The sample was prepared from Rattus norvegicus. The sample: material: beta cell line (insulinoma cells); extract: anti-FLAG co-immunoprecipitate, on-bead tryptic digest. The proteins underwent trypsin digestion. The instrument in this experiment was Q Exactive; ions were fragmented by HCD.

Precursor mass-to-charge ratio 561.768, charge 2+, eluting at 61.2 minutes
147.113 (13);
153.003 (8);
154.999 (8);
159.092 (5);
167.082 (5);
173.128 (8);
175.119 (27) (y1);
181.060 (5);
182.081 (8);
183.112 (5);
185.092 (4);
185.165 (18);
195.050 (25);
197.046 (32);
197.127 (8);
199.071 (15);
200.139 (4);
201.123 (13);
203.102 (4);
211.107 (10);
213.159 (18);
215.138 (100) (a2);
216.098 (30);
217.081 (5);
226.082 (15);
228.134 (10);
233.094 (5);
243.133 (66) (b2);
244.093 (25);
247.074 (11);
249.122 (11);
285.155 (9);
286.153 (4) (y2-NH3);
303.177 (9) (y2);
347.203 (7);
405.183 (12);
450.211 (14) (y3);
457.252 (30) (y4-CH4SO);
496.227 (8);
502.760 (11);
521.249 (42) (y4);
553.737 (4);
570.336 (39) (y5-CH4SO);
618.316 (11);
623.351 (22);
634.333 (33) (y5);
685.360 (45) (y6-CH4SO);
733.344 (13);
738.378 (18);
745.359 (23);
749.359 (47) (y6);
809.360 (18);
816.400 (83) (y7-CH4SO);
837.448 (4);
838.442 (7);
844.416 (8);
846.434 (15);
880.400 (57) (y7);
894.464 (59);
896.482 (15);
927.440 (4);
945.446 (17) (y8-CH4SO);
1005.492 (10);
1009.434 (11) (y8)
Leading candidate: LEMDLAM(+15.99)QR
Confidence: firm, 99%
PTMs: oxidation on M7 | Theoretical neutral mass: 1121.5209 Da | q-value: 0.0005 | Residues whose order the peaks leave open: none